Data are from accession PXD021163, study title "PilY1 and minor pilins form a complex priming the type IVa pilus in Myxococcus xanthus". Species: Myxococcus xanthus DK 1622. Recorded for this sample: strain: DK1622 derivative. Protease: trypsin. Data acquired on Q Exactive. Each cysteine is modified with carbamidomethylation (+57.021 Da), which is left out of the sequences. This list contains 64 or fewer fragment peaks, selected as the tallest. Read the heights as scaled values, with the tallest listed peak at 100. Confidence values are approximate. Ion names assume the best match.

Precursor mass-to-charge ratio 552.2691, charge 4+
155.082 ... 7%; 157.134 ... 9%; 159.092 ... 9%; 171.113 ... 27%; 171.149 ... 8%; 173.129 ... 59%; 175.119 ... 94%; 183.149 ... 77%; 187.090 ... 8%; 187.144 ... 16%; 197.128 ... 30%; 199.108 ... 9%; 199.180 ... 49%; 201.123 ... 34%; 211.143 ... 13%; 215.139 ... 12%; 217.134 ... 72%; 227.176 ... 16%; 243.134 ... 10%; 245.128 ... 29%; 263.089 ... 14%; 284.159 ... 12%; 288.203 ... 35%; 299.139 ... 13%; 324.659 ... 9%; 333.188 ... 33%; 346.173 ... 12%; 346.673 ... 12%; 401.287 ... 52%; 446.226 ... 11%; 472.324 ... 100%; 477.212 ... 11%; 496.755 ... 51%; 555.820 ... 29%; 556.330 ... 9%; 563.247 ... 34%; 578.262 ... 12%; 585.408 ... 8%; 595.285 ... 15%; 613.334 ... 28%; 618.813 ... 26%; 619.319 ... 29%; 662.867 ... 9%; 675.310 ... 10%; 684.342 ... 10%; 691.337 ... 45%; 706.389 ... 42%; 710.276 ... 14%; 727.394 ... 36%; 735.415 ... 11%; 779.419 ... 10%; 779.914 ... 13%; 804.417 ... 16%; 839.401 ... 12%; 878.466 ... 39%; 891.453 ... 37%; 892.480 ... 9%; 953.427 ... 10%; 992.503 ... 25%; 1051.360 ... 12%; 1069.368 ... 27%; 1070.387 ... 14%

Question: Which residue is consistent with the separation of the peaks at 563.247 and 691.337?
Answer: Taking the difference yields 128.090, in agreement with lysine (K), residue mass 128.095.

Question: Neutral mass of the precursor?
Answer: 2205.047 Da = 4 × (m/z − 1.00728).

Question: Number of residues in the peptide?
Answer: Residues: 19.

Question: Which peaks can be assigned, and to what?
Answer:
- y1 +R, 175.119
- y3 +AS, 333.188
- y5 +DD, 563.247
- y6 +K, 691.337
- y6^2+, 346.173
- y7 +L, 804.417
- y8 +S, 891.453
- y8^2+, 446.226
- y9 +T, 992.503
- y9^2+, 496.755
- y11^2+ +ML, 618.813
- y12^2+ +M, 684.342
- b5, 595.285
- b6^2+ +P, 346.673
- b7 +F, 839.401
- y2-NH3, 245.128
- b4-NH3, 477.212
- b5-NH3, 578.262
- b6-NH3, 675.310
- b8-NH3, 953.427
- y11^2+ M+1, 619.319

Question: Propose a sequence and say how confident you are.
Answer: QLHDTPFMMLTSLKDDASR, secure

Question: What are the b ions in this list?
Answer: b5, b6 and b7.

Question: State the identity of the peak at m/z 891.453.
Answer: That's y8 at m/z 891.453, in other words the last 8 residues (SLKDDASR), charge 1+.

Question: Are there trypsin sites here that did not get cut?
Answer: Missed cleavage count: 1; located after K14.